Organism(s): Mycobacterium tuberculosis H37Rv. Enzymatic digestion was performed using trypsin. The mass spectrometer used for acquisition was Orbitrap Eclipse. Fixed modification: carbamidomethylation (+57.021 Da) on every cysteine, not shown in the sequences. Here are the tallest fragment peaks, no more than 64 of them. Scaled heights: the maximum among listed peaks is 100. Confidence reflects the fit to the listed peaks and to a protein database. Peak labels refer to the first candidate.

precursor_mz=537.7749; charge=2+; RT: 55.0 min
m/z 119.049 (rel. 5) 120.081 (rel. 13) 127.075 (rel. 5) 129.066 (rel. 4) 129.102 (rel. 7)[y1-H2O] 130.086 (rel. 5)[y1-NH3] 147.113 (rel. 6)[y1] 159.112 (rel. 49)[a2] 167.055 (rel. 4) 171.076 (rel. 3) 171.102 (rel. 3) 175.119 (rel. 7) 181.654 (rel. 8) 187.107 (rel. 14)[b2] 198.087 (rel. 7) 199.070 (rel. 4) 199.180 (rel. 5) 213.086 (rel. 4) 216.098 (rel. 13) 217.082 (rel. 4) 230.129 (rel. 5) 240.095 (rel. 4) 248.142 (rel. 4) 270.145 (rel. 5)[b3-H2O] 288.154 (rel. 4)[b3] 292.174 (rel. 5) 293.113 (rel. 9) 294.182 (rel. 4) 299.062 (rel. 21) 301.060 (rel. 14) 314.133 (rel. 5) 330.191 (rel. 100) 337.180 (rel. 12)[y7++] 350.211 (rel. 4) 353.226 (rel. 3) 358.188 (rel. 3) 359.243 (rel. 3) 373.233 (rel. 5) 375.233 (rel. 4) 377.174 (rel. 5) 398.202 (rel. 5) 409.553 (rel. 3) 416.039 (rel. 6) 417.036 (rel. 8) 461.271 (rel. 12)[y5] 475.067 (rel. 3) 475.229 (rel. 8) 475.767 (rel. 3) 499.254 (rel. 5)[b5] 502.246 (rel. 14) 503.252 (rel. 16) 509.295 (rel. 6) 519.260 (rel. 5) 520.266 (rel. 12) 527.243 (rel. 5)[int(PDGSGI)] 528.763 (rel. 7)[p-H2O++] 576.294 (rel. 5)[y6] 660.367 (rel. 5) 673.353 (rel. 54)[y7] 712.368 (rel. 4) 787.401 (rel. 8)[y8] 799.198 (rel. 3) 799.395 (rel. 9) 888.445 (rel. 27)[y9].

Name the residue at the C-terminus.
Residue: lysine (K).

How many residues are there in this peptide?
Residues: 11.

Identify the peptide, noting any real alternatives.
SVTNPDGSGIK, probability 0.99

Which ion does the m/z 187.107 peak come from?
m/z 187.107 = b2; the first 2 residues (SV), charge 1+.